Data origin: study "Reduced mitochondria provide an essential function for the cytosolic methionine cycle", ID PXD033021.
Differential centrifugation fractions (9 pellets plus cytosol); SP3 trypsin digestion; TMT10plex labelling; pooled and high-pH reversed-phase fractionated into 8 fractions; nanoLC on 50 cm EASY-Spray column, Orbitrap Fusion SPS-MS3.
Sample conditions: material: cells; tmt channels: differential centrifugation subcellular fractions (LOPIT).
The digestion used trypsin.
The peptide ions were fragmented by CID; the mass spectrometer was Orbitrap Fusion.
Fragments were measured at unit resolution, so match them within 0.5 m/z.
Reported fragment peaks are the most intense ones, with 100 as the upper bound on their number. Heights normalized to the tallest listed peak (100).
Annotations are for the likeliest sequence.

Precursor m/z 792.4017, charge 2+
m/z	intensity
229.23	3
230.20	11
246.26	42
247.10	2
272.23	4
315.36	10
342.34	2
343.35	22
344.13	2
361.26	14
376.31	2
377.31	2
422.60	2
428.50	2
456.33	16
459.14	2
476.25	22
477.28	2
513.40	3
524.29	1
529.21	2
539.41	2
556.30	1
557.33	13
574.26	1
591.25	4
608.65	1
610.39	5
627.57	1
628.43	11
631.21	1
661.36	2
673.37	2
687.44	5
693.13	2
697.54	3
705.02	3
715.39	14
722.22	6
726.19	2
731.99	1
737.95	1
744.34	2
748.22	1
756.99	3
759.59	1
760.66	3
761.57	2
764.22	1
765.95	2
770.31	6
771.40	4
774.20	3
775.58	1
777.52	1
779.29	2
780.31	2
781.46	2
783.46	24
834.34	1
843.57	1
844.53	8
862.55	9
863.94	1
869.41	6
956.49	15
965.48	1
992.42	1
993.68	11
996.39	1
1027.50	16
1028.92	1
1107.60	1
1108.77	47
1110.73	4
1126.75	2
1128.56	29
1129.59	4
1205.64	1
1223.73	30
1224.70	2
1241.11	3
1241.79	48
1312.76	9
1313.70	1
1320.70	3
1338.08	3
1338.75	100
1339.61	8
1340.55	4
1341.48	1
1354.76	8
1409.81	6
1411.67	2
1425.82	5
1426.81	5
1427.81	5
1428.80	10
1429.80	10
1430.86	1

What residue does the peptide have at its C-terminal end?
Residue: arginine (R).

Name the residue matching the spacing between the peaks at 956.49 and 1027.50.
Delta = 71.01; match: alanine (A) (residue mass 71.04).

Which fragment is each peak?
{"246.26": "y2 +AR", "361.26": "y3 +D", "476.25": "y4 +D", "591.25": "y5 +D", "722.22": "y6 +M", "869.41": "y7 +F", "956.49": "y8 +S", "1027.50": "y9 +A", "1128.56": "y10 +T", "1241.79": "y11 +L", "343.35": "b1 +[TMT6plex]-I", "456.33": "b2 +L", "557.33": "b3 +T", "628.43": "b4 +A", "715.39": "b5 +S", "862.55": "b6 +F", "993.68": "b7 +M", "1108.77": "b8 +D", "1223.73": "b9 +D", "1338.75": "b10 +D", "1409.81": "b11 +A", "229.23": "y2-NH3", "539.41": "b3-H2O", "610.39": "b4-H2O", "697.54": "b5-H2O", "844.53": "b6-H2O", "1320.70": "b10-H2O", "315.36": "a1", "783.46": "precursor-H2O++", "477.28": "y4 iso1", "1129.59": "y10 iso1", "1339.61": "b10 iso1"}

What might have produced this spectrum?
{"[TMT6plex]-ILTASFMDDDAR": "near certain"}

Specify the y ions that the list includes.
y2, y3, y4, y5, y6, y7, y8, y9, y10 and y11.

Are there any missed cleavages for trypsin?
Zero missed sites.

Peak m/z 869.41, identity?
m/z 869.41 is y7: the last 7 residues (FMDDDAR), charge 1+.